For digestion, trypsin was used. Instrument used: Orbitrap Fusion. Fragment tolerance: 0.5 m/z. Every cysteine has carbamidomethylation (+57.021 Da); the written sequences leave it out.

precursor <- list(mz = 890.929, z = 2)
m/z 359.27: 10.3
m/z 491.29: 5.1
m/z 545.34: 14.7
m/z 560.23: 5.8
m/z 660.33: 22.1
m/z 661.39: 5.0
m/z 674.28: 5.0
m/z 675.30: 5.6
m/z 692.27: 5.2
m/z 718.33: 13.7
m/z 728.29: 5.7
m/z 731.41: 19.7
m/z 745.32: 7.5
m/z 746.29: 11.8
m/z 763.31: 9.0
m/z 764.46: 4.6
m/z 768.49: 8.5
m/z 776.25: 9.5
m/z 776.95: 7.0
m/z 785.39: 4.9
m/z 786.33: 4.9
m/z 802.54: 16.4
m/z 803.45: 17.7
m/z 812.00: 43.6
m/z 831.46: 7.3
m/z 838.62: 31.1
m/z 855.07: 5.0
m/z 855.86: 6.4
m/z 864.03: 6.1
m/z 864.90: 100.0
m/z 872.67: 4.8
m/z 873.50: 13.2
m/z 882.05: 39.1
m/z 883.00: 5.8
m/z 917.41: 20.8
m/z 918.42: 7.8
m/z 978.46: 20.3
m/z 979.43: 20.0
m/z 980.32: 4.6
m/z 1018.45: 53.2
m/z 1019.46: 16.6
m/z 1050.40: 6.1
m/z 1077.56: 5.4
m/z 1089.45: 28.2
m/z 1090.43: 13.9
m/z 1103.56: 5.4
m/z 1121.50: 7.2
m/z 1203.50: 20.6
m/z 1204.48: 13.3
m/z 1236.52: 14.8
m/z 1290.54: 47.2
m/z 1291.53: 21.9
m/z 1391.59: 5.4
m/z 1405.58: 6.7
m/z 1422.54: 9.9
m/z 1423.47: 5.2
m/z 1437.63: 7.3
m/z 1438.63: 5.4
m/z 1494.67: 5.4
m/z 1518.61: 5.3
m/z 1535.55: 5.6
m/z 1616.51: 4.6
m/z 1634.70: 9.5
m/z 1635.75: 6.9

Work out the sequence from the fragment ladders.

In neutral form, the 2+ precursor at m/z 890.929 has a mass of 1779.843 Da.

y-ion series, C-terminus onward, starting at 19.018 (water plus a proton):
y ion 359.27: +340.25 = a gap, left open
y ion 545.34: +186.07 = W
y ion 660.33: +114.99 = D
y ion 731.41: +71.08 = A
y ion 802.54: +71.13 = A
y ion 917.41: +114.87 = D
y ion 1018.45: +101.04 = T
y ion 1089.45: +71.00 = A
y ion 1203.50: +114.05 = N
y ion 1290.54: +87.04 = S
y ion 1437.63: +147.09 = F
y ion 1494.67: +57.04 = G
Going from the last y ion to the whole peptide (MH+): 286.18 = a gap, left open

b ions in order from the N-terminus, measured from a proton (1.007):
b ion 491.29: +490.28 = a gap, left open
b ion 692.27: +200.98 = possibly N + S (order not shown)
b ion 763.31: +71.04 = A
b ion 979.43: +216.12 = possibly D + T, or E + S (order not shown)
b ion 1050.40: +70.97 = A
b ion 1121.50: +71.10 = A
b ion 1236.52: +115.02 = D
b ion 1422.54: +186.02 = W
b ion 1535.55: +113.01 = L/I
b ion 1634.70: +99.15 = V
What is left from the last b ion to MH+ less water: 128.14 = K/Q

Putting the steps together: (286.18 Da)GFSNATDAADWLV(K/Q). This is not a full sequence. Any L could be I.

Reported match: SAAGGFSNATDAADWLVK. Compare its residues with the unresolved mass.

SAAG weighs 286.128, for the gap of 286.18.
Calculated mass 1779.843 Da; observed 1779.843 Da.

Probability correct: 99%
Explained peaks: y3 359.27, b6 491.29, y4 545.34, b7-H2O 560.23, y5 660.33, y5 isotope 661.39, b8-H2O 674.28, b8-NH3 675.30, b8 692.27, y6 731.41, b9-H2O 745.32, b9-NH3 746.29, b9 763.31, b9 isotope 764.46, y15++ 776.25, y7-NH3 785.39, y7 802.54, y16++ 812.00, y17-H2O++ 838.62, precursor-H2O++ 882.05, y8 917.41, y8 isotope 918.42, b11 979.43, b11 isotope 980.32, y9 1018.45, y9 isotope 1019.46, b12 1050.40, y10 1089.45, y10 isotope 1090.43, b13-H2O 1103.56, b13 1121.50, y11 1203.50, y11 isotope 1204.48, b14 1236.52, y12 1290.54, y12 isotope 1291.53, b15-NH3 1405.58, b15 1422.54, b15 isotope 1423.47, y13 1437.63, y13 isotope 1438.63, y14 1494.67, b16-NH3 1518.61, b16 1535.55, b17 1634.70, b17 isotope 1635.75